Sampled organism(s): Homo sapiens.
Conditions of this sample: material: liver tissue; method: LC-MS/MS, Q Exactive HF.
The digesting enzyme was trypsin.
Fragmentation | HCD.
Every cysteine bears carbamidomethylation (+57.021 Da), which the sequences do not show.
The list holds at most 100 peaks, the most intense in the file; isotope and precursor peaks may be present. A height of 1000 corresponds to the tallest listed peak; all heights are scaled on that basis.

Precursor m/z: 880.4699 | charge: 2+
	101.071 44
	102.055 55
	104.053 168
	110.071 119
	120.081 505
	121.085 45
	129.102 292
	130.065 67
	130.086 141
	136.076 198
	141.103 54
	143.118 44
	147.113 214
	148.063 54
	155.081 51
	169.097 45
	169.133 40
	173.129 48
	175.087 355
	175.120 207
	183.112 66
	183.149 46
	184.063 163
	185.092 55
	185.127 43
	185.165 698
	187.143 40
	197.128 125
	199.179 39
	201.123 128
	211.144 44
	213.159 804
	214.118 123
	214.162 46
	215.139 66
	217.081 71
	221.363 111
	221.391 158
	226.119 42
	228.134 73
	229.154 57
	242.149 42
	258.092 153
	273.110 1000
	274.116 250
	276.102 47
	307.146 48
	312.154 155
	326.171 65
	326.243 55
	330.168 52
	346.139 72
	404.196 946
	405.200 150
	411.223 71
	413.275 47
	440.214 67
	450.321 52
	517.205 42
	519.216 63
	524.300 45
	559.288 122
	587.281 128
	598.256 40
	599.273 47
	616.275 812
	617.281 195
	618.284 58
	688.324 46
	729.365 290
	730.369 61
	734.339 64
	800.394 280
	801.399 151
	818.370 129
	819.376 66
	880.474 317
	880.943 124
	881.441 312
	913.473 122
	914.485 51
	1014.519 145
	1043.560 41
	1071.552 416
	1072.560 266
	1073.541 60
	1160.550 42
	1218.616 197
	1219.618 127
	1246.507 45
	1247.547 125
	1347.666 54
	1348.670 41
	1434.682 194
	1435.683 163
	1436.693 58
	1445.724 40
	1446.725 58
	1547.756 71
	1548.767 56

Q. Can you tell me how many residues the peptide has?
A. Peptide length = 16 residues.

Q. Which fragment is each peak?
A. 147.113 y1 +K, 307.146 y2 +C, 404.196 y3 +P, 519.216 y4 +D, 616.275 y5 +P, 729.365 y6 +L, 800.394 y7 +A, 913.473 y8 +L, 1014.519 y9 +T, 1071.552 y10 +G, 1218.616 y11 +F, 1347.666 y12 +E, 1434.682 y13 +S, 1547.756 y14 +I, 213.159 b2 +IV, 326.243 b3 +I, 413.275 b4 +S, 129.102 y1-H2O, 130.086 y1-NH3, 598.256 y5-H2O, 524.300 b5-H2O, 185.165 a2, 173.129 internal-IS-CO, 183.112 internal-IS-H2O, 183.149 internal-LP-CO, 185.127 internal-LA, 187.143 internal-TL-CO, 197.128 internal-TL-H2O, 201.123 internal-IS, 211.144 internal-LP, 215.139 internal-TL, 217.081 internal-SE, 258.092 internal-PC, 312.154 internal-ISE-H2O, 326.171 internal-LPD, 330.168 internal-ISE, 102.055 imm. E, 120.081 imm. F, 121.085 imm. F M+1, 214.162 b2 M+1, 405.200 y3 M+1, 617.281 y5 M+1, 618.284 y5 M+2, 730.369 y6 M+1, 801.399 y7 M+1, 914.485 y8 M+1, 1072.560 y10 M+1, 1219.618 y11 M+1, 1348.670 y12 M+1, 1435.683 y13 M+1, 1436.693 y13 M+2, 1548.767 y14 M+1

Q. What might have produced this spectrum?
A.
#1 IVISEFGTLALPDPCK - 99%

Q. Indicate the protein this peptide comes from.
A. Carotenoid-cleaving dioxygenase, mitochondrial (BCO2, Q9BYV7), residues 140 to 155.

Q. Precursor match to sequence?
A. The calculated value is m/z 880.4686, and the resulting error is +1.5 ppm.

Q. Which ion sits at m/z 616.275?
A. Assignment for m/z 616.275: y5, i.e. the last 5 residues (PDPCK), charge 1+.

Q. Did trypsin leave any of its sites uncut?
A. No, none.